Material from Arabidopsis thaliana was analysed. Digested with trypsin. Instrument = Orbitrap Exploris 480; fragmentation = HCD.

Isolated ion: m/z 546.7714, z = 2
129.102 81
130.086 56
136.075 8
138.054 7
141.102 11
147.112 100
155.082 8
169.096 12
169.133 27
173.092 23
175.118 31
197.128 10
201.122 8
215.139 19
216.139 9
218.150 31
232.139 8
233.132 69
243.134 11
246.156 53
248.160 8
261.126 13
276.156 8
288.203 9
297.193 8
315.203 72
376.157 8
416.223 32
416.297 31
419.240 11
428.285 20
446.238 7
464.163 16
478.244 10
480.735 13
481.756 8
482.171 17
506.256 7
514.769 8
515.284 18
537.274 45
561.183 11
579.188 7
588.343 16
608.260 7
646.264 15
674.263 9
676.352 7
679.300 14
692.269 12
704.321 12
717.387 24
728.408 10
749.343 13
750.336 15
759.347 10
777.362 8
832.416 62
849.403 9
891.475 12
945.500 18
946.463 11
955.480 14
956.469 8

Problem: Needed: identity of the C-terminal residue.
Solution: Lysine, i.e. K.

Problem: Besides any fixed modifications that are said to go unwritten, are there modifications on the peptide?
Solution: Yes. Modification(s): oxidation on M1.

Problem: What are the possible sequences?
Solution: M[Oxidation]IDEGDLRK, 99%

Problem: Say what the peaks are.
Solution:
ion	m/z
y1	147.112
y1-H2O	129.102
a2	233.132
y7	832.416
y1-NH3	130.086
y3	416.297
y6	717.387
y8	945.500
y5	588.343
b2	261.126
b2-CH4SO	197.128
p-CH4SO 2+	514.769
b3	376.157